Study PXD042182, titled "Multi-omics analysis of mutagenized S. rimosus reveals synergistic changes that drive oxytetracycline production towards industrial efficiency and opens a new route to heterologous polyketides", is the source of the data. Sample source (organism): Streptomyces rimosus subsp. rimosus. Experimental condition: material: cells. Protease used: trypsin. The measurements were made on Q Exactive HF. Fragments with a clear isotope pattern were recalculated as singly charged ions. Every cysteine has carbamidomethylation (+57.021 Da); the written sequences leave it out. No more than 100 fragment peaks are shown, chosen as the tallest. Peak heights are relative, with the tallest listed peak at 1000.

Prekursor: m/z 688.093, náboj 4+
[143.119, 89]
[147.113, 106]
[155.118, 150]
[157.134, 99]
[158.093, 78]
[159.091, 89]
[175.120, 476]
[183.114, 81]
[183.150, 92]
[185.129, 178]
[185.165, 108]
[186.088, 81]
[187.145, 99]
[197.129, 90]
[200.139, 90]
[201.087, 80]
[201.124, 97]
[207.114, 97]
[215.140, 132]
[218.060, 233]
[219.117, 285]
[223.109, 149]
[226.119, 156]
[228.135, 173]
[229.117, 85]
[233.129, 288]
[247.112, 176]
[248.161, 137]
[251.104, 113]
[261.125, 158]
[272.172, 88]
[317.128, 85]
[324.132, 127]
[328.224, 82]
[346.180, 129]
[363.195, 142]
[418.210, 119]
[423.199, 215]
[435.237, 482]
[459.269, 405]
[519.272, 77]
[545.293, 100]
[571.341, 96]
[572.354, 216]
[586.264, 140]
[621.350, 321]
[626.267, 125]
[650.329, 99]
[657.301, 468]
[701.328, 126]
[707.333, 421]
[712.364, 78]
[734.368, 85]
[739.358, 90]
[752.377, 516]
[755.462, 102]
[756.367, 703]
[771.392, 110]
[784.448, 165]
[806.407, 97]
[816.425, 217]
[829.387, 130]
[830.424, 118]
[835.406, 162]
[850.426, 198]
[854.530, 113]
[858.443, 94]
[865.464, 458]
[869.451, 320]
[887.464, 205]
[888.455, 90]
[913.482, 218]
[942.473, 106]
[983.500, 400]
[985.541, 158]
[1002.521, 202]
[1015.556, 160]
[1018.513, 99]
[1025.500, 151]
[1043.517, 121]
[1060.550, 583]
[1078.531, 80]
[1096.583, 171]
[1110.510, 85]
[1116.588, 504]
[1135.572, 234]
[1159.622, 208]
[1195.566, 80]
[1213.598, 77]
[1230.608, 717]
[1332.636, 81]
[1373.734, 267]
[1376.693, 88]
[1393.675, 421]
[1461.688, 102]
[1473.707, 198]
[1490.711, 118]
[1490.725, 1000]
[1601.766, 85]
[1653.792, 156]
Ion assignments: 158.093 is y(1)-NH3; 175.120 is y(1); 324.132 is b(3); 418.210 is y(3)-NH3; 423.199 is b(4); 435.237 is y(3); 586.264 is b(5); 626.267 is int PYNGGH; 657.301 is b(6); 734.368 is y(6)-H2O; 739.358 is b(20)+++; 752.377 is y(6); 756.367 is b(7); 865.464 is y(7); 869.451 is b(8); 983.500 is b(9); 1002.521 is y(8); 1096.583 is b(10); 1230.608 is y(11); 1393.675 is y(12); 1473.707 is y(13)-NH3; 1490.725 is y(13); 1653.792 is y(14)
Candidate: GEHVYAVLNLYPYNGGHLMSVPYR (confidence 99%)
Modified residues: none | Molecular formula: C127H185N33O34S | Intensity explained: 40% | Bond coverage: 17 of 23 | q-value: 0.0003 | Protein match: AP-4-A phosphorylase (SRIMR7_34150, A0ABY3ZAV0) | Organism: Streptomyces rimosus | Observed mass: 2748.343 Da